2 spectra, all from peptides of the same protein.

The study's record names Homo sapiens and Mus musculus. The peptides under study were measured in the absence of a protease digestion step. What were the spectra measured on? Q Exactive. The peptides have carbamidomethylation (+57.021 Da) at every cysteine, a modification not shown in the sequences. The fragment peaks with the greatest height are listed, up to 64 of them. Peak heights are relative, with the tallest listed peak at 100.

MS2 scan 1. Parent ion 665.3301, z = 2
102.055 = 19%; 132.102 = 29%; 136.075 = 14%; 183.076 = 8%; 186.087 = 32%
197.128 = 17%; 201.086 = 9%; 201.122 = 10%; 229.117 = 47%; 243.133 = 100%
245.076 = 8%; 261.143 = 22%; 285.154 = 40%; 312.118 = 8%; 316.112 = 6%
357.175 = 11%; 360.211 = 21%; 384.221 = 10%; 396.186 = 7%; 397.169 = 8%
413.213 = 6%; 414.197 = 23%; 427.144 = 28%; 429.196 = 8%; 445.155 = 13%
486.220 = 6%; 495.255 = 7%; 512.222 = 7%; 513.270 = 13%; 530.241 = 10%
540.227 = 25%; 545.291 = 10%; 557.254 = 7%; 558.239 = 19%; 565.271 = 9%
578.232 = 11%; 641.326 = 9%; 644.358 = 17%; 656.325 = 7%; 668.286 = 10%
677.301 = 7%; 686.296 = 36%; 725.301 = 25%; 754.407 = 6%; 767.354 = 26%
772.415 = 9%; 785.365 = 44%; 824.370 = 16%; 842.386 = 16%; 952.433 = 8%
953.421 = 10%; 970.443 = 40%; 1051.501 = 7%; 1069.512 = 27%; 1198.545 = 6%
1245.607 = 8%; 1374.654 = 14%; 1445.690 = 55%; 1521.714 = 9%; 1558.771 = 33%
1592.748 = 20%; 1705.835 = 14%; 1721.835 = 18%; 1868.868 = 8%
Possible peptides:
1. EAEDLQVGQVEL, 0.99
Annotated peaks: a1 (102.055); y1 (132.102); b2-18 (183.076); GQ internal (186.087); b2 (201.086); DL-28 internal (201.122); DL internal (229.117); y2-18 (243.133); ED internal (245.076); y2 (261.143); QVG internal (285.154); b3-18 (312.118); AED internal (316.112); DLQ internal (357.175); y3 (360.211); VGQV internal (384.221); QVGQ internal (413.213); GQVE internal (414.197); b4-18 (427.144); AEDL internal (429.196); b4 (445.155); EDLQ internal (486.220); a5 (530.241); b5-18 (540.227); y5 (545.291); b5 (558.239); y6 (644.358); precursor-18^2+ (656.325); b6-18 (668.286); b6 (686.296); y7-18 (754.407); b7-18 (767.354); y7 (772.415); b7 (785.365); b8-18 (824.370); b8 (842.386); b9-18 (952.433); b9-17 (953.421); b9 (970.443); b10-18 (1051.501); b10 (1069.512); b11 (1198.545)

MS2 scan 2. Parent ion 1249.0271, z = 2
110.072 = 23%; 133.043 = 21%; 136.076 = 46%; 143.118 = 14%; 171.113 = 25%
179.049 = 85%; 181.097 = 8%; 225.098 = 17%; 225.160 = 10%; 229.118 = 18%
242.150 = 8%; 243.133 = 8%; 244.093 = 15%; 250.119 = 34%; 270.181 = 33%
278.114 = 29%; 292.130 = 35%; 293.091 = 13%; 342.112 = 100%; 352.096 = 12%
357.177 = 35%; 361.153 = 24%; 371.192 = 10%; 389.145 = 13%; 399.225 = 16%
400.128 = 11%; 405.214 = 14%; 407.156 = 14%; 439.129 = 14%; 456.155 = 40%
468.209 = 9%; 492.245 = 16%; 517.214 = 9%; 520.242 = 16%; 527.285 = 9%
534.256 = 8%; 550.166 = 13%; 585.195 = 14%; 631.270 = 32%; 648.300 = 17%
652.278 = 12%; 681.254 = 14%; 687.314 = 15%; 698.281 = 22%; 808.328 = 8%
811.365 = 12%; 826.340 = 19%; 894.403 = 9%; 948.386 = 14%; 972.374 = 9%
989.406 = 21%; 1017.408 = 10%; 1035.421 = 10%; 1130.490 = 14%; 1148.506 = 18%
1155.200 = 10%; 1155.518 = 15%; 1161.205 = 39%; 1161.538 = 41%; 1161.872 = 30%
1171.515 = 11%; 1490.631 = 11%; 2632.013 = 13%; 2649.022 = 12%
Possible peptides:
1. GIVEQCCTSICSLYQLENYC, 0.99
Annotated peaks: immonium C(cam) (133.043); immonium Y (136.076); a2 (143.118); b2 (171.113); y1 (179.049); VE internal (229.118); QL internal (242.150); LE internal (243.133); EN internal (244.093); NY-28 internal (250.119); b3 (270.181); NY internal (278.114); YQ internal (292.130); y2 (342.112); VEQ internal (357.177); SIC internal (361.153); QLE internal (371.192); ENY-18 internal (389.145); b4 (399.225); LYQ internal (405.214); ENY internal (407.156); y3-17 (439.129); y3 (456.155); SLYQ internal (492.245); LENY internal (520.242); b5 (527.285); YQLE internal (534.256); y4 (585.195); y5-17 (681.254); b6 (687.314); y5 (698.281); y6-18 (808.328); y6 (826.340); b8 (948.386); y7-17 (972.374); y7 (989.406); b9-18 (1017.408); b9 (1035.421); b10-18 (1130.490); b10 (1148.506); y9-18 (1171.515); b13-18 (1490.631)

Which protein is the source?
Insulin (INS, P01308, Homo sapiens).

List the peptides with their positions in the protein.
EAEDLQVGQVEL (57-68), GIVEQCCTSICSLYQLENYC (90-109).

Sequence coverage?
Coverage by residue: 32 of 110 (29%).